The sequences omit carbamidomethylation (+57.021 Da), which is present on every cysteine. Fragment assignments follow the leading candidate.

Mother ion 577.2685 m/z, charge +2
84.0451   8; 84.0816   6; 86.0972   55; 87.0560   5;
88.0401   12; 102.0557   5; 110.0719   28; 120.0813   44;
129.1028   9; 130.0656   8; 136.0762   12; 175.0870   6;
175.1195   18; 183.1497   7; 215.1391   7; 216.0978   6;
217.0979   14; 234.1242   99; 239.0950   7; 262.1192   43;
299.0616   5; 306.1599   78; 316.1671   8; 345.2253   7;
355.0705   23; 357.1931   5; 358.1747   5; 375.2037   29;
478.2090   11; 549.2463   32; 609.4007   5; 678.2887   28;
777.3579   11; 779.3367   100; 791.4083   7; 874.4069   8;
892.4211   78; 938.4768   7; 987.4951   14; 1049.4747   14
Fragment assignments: immonium E-H2O (84.0451); immonium L/I (86.0972); a1 (87.0560); immonium D (88.0401); immonium E (102.0557); immonium F (120.0813); y1 (175.1195); int LT (215.1391); a2 (234.1242); b2 (262.1192); y2 (306.1599); b3-H2O (357.1931); b3-NH3 (358.1747); b3 (375.2037); y4 (478.2090); y5 (549.2463); y6 (678.2887); y7 (779.3367); y8-H2O (874.4069); y8 (892.4211)
Top candidate: NFLTEAGDMR
Reliability: confident
Close rivals: nothing close
Mods: none | Formula: C48H76N14O17S | Precursor mass error: -0.8 ppm | Share of listed intensity explained: 77% | Backbone bonds with an ion: 7 of 9 | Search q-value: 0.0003 | Protein: 3-methyl-2-oxobutanoate hydroxymethyltransferase (panB, A0A7V7JFZ4) | Species: Enterobacter cloacae | Measured neutral mass: 1152.522 Da | Residues whose order the peaks leave open: N1-F2, G7-D8

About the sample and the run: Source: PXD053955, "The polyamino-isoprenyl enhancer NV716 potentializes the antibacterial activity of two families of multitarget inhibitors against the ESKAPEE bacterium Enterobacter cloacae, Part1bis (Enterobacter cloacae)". The biological source of the sample is Enterobacter cloacae. Proteins were proteolysed with trypsin. MS/MS acquired on Q Exactive Plus. Fragment peaks have been charge-reduced to 1+ wherever their charge could be determined.